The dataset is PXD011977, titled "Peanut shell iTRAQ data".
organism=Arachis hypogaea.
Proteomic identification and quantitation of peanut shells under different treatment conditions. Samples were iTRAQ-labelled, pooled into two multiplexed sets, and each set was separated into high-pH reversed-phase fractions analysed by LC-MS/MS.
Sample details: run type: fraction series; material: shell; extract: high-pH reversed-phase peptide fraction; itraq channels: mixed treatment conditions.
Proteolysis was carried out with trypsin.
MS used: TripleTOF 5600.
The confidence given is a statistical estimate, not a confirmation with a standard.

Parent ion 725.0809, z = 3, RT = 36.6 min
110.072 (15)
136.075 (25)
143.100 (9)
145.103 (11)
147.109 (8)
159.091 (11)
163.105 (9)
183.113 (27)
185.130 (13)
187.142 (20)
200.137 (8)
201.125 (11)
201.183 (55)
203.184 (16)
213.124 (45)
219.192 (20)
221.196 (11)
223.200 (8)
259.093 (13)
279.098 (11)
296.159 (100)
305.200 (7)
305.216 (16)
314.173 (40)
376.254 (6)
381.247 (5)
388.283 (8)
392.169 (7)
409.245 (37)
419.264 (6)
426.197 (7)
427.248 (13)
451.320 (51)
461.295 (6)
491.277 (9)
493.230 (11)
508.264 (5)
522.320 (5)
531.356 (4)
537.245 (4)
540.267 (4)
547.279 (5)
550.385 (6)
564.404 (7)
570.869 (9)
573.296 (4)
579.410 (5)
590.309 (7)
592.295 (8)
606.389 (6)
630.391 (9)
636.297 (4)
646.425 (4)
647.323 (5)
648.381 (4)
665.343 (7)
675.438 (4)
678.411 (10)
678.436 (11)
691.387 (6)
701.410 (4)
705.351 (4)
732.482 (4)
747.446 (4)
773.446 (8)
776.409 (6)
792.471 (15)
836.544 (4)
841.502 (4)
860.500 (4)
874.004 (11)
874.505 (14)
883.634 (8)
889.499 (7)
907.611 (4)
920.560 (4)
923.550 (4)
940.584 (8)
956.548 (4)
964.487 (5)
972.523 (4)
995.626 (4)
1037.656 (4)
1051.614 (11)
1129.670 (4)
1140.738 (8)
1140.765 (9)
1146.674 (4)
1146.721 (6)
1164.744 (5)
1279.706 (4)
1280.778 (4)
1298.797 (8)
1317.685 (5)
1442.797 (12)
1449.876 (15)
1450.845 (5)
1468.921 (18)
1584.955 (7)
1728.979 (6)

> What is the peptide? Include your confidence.
(ac)-AVTLYDLGSASGLK(itraq8)K(itraq8)
How sure: 99%

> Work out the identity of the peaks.
imm Y: 136.08
a2+: 185.13
b2+: 213.12
b3-H2O+: 296.16
b3+: 314.17
b4-H2O+: 409.25
b4+: 427.25
y1+: 451.32
internal-TLYD: 493.23
b5+: 590.31
y6++: 606.39
y8++: 678.44
b6+: 705.35
y10++: 792.47
y11++: 874.00
y11++ M+1: 874.51
y2+: 883.63
y5+: 1140.77
y9+: 1468.92
y11-H2O+: 1728.98

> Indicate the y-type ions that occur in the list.
y1, y2, y5, y6, y8, y9, y10 and y11.

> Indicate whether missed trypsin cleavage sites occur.
The chain stayed uncut after K14, which makes 1.

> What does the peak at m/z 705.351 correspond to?
Ion b6+ is the peak at m/z 705.351: the first 6 residues (AVTLYD), charge 1+.